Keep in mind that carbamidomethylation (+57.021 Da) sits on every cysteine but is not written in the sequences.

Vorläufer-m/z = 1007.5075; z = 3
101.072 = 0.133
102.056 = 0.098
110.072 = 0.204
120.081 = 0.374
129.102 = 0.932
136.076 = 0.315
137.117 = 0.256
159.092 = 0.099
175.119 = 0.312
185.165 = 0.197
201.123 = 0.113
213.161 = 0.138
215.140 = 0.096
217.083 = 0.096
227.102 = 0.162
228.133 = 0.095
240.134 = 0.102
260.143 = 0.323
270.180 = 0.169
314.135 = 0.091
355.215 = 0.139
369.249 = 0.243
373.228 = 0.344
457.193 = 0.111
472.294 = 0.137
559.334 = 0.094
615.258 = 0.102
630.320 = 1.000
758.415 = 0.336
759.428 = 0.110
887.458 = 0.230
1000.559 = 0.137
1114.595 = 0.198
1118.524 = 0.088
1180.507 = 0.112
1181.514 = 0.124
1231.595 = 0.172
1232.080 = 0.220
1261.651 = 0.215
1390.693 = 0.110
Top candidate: MKLVSPETEASEESLQFNLEKPATGER
Confidence: 90%
Modifications: none | Source protein: TP53-binding protein 1 (TP53BP1, Q12888) | Protein positions: 989-1015 | Taxon: Homo sapiens
Ion assignments: 101.072 Imm-Q, 102.056 Imm-E, 120.081 Imm-F, 175.119 y1, 185.165 internal LV-CO, 201.123 internal SL, 213.161 internal LV, 217.083 internal SE, 227.102 internal PE, 228.133 b4-NH3²⁺, 260.143 b2, 314.135 internal SPE, 355.215 b3-H2O, 373.228 b3, 457.193 internal PETE, 472.294 b4, 559.334 b5, 630.320 y6, 758.415 y7, 887.458 y8, 1000.559 y9, 1114.595 y10, 1118.524 y20²⁺, 1231.595 y22²⁺, 1261.651 y11

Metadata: The sample under study is from Homo sapiens. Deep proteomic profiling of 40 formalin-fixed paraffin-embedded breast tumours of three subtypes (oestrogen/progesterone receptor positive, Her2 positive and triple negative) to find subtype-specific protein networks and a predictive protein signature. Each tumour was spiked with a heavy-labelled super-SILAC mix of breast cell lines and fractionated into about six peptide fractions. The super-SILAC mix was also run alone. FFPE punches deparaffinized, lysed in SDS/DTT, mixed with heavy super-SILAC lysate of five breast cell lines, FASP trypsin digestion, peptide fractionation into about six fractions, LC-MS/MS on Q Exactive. The sample: material: breast tumour tissue (FFPE) spiked with super-SILAC mix. The protein sample was treated with trypsin for digestion. Fragmentation mode: HCD.